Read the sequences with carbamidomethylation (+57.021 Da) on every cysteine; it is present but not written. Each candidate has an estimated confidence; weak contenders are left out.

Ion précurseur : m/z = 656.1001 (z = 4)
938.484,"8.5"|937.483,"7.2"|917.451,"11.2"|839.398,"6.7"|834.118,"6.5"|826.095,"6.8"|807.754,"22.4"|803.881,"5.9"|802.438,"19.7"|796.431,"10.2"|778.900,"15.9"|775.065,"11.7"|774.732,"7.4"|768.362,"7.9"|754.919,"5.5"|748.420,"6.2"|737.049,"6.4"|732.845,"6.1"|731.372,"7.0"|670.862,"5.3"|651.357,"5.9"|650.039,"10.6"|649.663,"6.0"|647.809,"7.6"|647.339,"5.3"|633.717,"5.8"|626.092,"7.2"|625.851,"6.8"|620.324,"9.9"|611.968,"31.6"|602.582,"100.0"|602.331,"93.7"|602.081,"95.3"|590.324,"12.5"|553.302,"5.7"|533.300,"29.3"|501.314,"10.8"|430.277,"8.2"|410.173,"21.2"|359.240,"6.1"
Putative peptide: TDPAERESVKKSIDAFVKSVTGEK
Confidence: highly likely, 90%
Elemental formula: C113H189N31O40
Matched intensity: 54%
Cleavages seen: 6 of 23
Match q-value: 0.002
Protein: Cyanobacterial aminoacyl-tRNA synthetase CAAD domain-containing protein (CHLRE_10g433950v5, A8IAW5)
Protein's organism: Chlamydomonas reinhardtii
Observed mass: 2620.371 Da
Marked peaks:
602.08: y22^4
602.33: y22^4 iso1
602.58: y22^4 iso2
620.32: y6
651.36: y18^3
748.42: y7
754.92: y14^2
778.90: b14^2
802.44: y22^3
937.48: b17^2

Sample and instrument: Species of origin: Chlamydomonas reinhardtii. Sample details: run type: fraction series; strain: UTEX 90; material: whole-cell native extract; treatment: DSSO crosslinking (0.5 mM, 1 hour); extract: size exclusion chromatography fraction of native extract; fraction: SEC fraction 16. The digest was prepared with chymotrypsin. Tandem mass spectra were obtained on Orbitrap Fusion Lumos by means of CID fragmentation.